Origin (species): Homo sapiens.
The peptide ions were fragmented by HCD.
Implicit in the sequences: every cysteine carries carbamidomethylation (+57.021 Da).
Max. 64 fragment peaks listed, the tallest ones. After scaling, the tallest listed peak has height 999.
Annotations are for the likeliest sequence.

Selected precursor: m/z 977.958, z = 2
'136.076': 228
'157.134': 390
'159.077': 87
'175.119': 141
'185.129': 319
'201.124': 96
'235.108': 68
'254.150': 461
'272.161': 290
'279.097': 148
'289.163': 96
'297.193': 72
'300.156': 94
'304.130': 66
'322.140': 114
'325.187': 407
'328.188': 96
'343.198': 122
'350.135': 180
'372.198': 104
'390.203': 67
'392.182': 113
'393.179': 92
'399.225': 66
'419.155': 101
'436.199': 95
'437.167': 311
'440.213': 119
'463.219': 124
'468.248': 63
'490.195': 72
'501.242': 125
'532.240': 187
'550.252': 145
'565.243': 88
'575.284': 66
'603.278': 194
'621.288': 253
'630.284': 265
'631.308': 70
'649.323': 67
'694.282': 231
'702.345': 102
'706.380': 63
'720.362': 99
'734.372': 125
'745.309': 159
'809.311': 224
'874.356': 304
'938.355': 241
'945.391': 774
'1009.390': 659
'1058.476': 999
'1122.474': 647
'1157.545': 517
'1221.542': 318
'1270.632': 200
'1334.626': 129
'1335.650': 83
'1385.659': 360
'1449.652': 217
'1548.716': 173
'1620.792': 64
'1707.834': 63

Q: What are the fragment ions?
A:
y1	175.119
y2	289.163
y3	436.199
y4	565.243
y5	694.282
y6	809.311
y7	938.355
y8	1009.390
y9	1122.474
y10	1221.542
y11	1334.626
y12	1449.652
b2	185.129
b3	272.161
b4	343.198
b6	621.288
b7	734.372
y3-CH4SO	372.198
y4-CH4SO	501.242
y5-CH4SO	630.284
y6-CH4SO	745.309
y7-CH4SO	874.356
y8-CH4SO	945.391
y9-CH4SO	1058.476
y10-CH4SO	1157.545
y11-CH4SO	1270.632
y12-CH4SO	1385.659
y13-CH4SO	1548.716
b3-H2O	254.150
b4-H2O	325.187
b6-H2O	603.278
a2	157.134
a7	706.380
internal-SA	159.077
internal-LS	201.124
internal-AY	235.108
internal-YD	279.097
internal-SAY-H2O	304.130
internal-SAY	322.140
internal-DLV	328.188
internal-AYD	350.135
internal-YDL	392.182
internal-SAYD	437.167
internal-AYDL	463.219
imm Y	136.076

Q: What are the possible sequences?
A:
- ALSAYDLVLAEDEEM(ox)NR [0.99]